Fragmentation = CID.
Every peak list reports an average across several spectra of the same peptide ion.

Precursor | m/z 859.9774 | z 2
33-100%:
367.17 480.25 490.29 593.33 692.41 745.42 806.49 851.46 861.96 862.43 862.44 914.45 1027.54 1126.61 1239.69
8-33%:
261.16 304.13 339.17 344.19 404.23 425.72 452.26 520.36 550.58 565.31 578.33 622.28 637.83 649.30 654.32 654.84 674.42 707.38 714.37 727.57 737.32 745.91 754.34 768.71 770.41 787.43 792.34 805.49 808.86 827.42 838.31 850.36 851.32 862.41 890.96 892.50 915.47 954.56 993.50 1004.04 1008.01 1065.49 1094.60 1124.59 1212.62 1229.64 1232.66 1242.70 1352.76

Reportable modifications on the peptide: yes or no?
None.

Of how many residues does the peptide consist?
The peptide is 16 residues long.

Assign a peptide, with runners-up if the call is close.
ASAHIIVLSSYSPFVK
How sure: confident
Other possibilities: n/a

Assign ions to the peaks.
a4: 339.17
internal PFV: 344.19
b4: 367.17
a5: 452.26
b5: 480.25
y4: 490.29
b6: 593.33
b13-H2O²⁺: 654.84
b7: 692.41
y13²⁺: 745.42
b8: 805.49
y7: 827.42
precursor-NH3²⁺: 851.46
b9: 892.50
y8: 914.45
y8+i: 915.47
y9: 1027.54
b11-H2O: 1124.59
y10: 1126.61
b12: 1229.64
y11: 1239.69
y12: 1352.76

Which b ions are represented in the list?
b4, b5, b6, b7, b8, b9 and b12.

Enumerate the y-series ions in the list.
y4, y7, y8, y9, y10, y11, y12 and y13.

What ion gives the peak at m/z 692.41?
The peak at m/z 692.41 is b7: the first 7 residues (ASAHIIV), charge 1+.